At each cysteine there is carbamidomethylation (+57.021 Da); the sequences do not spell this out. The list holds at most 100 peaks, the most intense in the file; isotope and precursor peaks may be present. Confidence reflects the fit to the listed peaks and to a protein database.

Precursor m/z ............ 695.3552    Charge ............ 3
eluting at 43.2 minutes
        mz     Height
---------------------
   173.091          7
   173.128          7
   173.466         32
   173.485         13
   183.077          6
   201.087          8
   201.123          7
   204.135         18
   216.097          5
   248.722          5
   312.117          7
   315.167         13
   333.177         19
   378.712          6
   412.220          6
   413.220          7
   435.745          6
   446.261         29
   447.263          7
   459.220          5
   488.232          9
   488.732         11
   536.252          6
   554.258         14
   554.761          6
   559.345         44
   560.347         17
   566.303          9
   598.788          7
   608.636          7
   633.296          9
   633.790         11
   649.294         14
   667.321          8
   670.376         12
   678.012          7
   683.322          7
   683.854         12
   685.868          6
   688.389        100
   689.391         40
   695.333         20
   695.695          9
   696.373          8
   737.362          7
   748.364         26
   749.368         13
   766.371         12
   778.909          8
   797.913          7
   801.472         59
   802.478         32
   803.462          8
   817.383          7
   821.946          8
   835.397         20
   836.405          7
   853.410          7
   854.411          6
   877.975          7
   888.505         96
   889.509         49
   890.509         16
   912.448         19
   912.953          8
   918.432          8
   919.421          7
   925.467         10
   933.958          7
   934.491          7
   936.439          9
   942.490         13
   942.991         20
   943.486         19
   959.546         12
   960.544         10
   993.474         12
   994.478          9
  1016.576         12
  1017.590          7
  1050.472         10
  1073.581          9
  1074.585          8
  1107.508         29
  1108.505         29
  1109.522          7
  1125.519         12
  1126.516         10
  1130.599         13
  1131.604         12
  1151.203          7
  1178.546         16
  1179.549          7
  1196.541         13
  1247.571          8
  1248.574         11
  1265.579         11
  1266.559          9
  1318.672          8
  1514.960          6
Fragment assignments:
| m/z | ion |
|---|---|
| 204.135 | y2 |
| 333.177 | y3 |
| 446.261 | y4 |
| 559.345 | y5 |
| 688.389 | y6 |
| 801.472 | y7 |
| 888.505 | y8 |
| 959.546 | y9 |
| 1016.576 | y10 |
| 1073.581 | y11 |
| 1130.599 | y12 |
| 1318.672 | y14 |
| 877.975 | y18(2+) |
| 942.490 | y19(2+) |
| 201.087 | b2 |
| 766.371 | b7 |
| 853.410 | b8 |
| 1125.519 | b12 |
| 1196.541 | b13 |
| 598.788 | b13(2+) |
| 315.167 | y3-18 |
| 670.376 | y6-18 |
| 435.745 | y8-18(2+) |
| 933.958 | y19-17(2+) |
| 183.077 | b2-18 |
| 312.117 | b3-18 |
| 649.294 | b6-18 |
| 748.364 | b7-18 |
| 835.397 | b8-18 |
| 936.439 | b9-18 |
| 993.474 | b10-18 |
| 1050.472 | b11-18 |
| 1107.508 | b12-18 |
| 554.258 | b12-18(2+) |
| 1178.546 | b13-18 |
| 1265.579 | b14-18 |
| 633.296 | b14-18(2+) |
| 173.091 | a2 |
| 173.128 | LS-28 internal |
| 201.123 | LS internal |
| 216.097 | TGG internal |
| 447.263 | y4 13C |
| 554.761 | b12-18(2+) 13C |
| 560.347 | y5 13C |
| 689.391 | y6 13C |
| 749.368 | b7-18 13C |
| 802.478 | y7 13C |
| 836.405 | b8-18 13C |
| 854.411 | b8 13C |
| 889.509 | y8 13C |
| 890.509 | y8 13C2 |
| 942.991 | y19(2+) 13C |
| 943.486 | y19(2+) 13C2 |
| 960.544 | y9 13C |
| 994.478 | b10-18 13C |
| 1074.585 | y11 13C |
| 1108.505 | b12-18 13C |
| 1126.516 | b12 13C |
| 1131.604 | y12 13C |
| 1179.549 | b13-18 13C |
Assignment: EAELSHVSTGGGASLELLEGK
Posterior probability: 99%
Lower-ranked matches: none in contention
Modifications: none; Share of listed intensity explained: 74%; Protein's organism: Schizosaccharomyces japonicus; Stretches of unproven order: E1-A2, L4-V7, G20-K21

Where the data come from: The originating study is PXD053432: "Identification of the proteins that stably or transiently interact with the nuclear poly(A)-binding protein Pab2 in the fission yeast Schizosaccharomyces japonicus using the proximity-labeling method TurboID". organism=Schizosaccharomyces japonicus. Sample conditions: material: vegetative cells; genotype: parental strain (untagged); treatment: no bait (parental control); extract: streptavidin enrichment of biotinylated proteins. The peptides result from digestion with trypsin. Instrument: Orbitrap Fusion; fragmentation: HCD.